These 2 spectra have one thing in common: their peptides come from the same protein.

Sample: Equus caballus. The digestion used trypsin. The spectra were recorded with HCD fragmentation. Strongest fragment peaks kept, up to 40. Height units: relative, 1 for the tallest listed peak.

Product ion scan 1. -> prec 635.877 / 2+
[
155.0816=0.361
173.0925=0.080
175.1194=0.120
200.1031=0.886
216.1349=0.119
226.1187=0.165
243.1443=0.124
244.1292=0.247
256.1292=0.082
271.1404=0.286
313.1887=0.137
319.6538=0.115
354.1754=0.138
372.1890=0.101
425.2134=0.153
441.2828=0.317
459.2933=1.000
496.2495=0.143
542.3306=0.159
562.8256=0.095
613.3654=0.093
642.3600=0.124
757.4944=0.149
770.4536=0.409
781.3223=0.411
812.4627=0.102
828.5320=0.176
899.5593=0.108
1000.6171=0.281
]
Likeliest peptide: GAAATAAAKVPSKK, 0.99
Peaks accounted for:
[
155.0816=0.361 int(AT-H2O)
173.0925=0.080 int(AT)
175.1194=0.120 unassigned
200.1031=0.886 b3
216.1349=0.119 int(SK)
226.1187=0.165 int(AAT-H2O)
243.1443=0.124 a4
244.1292=0.247 int(AAT)
256.1292=0.082 unassigned
271.1404=0.286 b4
313.1887=0.137 int(PSK)
319.6538=0.115 unassigned
354.1754=0.138 b5-H2O
372.1890=0.101 b5
425.2134=0.153 b6-H2O
441.2828=0.317 y4-H2O
459.2933=1.000 y4
496.2495=0.143 b7-H2O
542.3306=0.159 unassigned
562.8256=0.095 b13++
613.3654=0.093 unassigned
642.3600=0.124 unassigned
757.4944=0.149 y7
770.4536=0.409 unassigned
781.3223=0.411 unassigned
812.4627=0.102 b10
828.5320=0.176 y8
899.5593=0.108 unassigned
1000.6171=0.281 y10
]

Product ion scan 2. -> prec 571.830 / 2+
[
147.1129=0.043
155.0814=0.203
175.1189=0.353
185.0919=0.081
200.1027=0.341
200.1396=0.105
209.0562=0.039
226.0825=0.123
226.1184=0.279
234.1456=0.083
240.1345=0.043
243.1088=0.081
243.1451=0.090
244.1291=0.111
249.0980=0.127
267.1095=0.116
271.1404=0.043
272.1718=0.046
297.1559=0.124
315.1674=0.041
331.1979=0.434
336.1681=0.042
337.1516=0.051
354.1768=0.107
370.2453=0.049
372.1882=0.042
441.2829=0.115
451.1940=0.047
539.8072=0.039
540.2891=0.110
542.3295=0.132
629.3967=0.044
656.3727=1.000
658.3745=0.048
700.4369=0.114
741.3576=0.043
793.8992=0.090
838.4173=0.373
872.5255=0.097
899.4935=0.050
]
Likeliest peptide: GAAATAAAKVPSK, 0.99
Peaks accounted for:
[
147.1129=0.043 y1
155.0814=0.203 unassigned
175.1189=0.353 unassigned
185.0919=0.081 unassigned
200.1027=0.341 b3
200.1396=0.105 unassigned
209.0562=0.039 unassigned
226.0825=0.123 unassigned
226.1184=0.279 int(AAT-H2O)
234.1456=0.083 y2
240.1345=0.043 unassigned
243.1088=0.081 unassigned
243.1451=0.090 a4
244.1291=0.111 int(AAT)
249.0980=0.127 unassigned
267.1095=0.116 unassigned
271.1404=0.043 b4
272.1718=0.046 unassigned
297.1559=0.124 unassigned
315.1674=0.041 int(AAAT)
331.1979=0.434 y3
336.1681=0.042 unassigned
337.1516=0.051 unassigned
354.1768=0.107 b5-H2O
370.2453=0.049 int(AAKV)
372.1882=0.042 b5
441.2829=0.115 unassigned
451.1940=0.047 unassigned
539.8072=0.039 unassigned
540.2891=0.110 unassigned
542.3295=0.132 unassigned
629.3967=0.044 y6
656.3727=1.000 unassigned
658.3745=0.048 unassigned
700.4369=0.114 y7
741.3576=0.043 unassigned
793.8992=0.090 unassigned
838.4173=0.373 unassigned
872.5255=0.097 y9
899.4935=0.050 unassigned
]

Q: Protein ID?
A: Large ribosomal subunit protein eL14 (RPL14, A0A3Q2I544).

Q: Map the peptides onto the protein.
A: GAAATAAAKVPSK (218-230), GAAATAAAKVPSKK (218-231).

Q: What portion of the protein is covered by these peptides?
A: In residues: 14 of 275, or 5%.